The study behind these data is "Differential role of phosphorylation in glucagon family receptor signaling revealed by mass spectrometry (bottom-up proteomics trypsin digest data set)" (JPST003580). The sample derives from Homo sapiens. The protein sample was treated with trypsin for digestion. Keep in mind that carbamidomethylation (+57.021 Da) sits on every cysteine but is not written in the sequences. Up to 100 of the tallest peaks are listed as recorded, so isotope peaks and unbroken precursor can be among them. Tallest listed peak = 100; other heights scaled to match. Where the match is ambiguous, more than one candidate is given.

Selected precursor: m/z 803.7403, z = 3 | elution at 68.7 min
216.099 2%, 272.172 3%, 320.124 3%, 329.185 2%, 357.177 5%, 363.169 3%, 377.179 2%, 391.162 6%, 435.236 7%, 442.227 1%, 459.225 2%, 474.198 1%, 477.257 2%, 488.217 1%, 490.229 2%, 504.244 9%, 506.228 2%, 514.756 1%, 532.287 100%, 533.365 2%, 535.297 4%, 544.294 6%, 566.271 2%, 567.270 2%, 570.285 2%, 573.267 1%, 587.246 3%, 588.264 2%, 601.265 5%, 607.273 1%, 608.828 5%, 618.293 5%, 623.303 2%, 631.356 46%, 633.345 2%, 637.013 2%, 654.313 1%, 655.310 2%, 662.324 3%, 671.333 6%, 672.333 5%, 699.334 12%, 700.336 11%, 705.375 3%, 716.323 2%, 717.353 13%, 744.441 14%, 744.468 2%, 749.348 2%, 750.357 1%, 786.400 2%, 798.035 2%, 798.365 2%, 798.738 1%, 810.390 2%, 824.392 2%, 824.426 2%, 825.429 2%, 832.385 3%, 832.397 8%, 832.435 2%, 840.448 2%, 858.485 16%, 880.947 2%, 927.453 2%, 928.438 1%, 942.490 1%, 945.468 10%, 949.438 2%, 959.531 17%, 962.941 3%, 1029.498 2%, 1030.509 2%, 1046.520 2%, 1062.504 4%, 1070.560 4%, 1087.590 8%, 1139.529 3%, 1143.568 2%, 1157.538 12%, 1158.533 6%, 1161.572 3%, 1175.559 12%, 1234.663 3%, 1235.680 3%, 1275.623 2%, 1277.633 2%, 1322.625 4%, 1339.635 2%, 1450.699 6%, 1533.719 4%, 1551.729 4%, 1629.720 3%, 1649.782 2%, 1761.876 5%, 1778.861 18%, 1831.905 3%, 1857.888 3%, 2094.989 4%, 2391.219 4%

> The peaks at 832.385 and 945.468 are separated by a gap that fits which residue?
The interval measures 113.083 and matches leucine or isoleucine (L/I), residue mass 113.084.

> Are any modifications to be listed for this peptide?
No, none to report.

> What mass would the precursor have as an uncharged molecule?
2408.199 Da, calculated as (m/z − 1.00728) × 3.

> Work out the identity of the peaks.
272.172 [y2], 435.236 [y3], 532.287 [y4], 631.356 [y5], 744.441 [y6], 858.485 [y7], 959.531 [y8], 1087.590 [y9], 544.294 [y9²⁺], 1234.663 [y10], 320.124 [b3], 391.162 [b4], 504.244 [b5], 618.293 [b6], 717.353 [b7], 832.385 [b8], 945.468 [b9], 1046.520 [b10], 1175.559 [b11], 1322.625 [b12], 1450.699 [b13], 1551.729 [b14], 1778.861 [b16], 1070.560 [y9-NH3], 535.297 [y9-H2O²⁺], 608.828 [y10-H2O²⁺], 601.265 [b6-NH3], 927.453 [b9-H2O], 928.438 [b9-NH3], 1029.498 [b10-NH3], 1157.538 [b11-H2O], 1533.719 [b14-H2O], 363.169 [a4], 216.099 [internal TN], 329.185 [internal TNL], 357.177 [internal DGAL], 377.179 [internal FQT], 442.227 [internal LNVD], 506.228 [internal TEFQ], 1030.509 [b10-NH3 isotope], 1158.533 [b11-H2O isotope]

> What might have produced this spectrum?
FDGALNVDLTEFQTNLVPYPR
ID confidence: confident, 99%
Runners-up: -

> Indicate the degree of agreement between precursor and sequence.
Theoretical m/z = 803.7410, thus error = -0.9 ppm.

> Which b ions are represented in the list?
b3, b4, b5, b6, b7, b8, b9, b10, b11, b12, b13, b14 and b16.

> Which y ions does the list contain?
y2, y3, y4, y5, y6, y7, y8, y9 and y10.

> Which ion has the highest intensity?
The peak at m/z 532.287 comes from y4, that is, the last 4 residues (PYPR), charge 1+.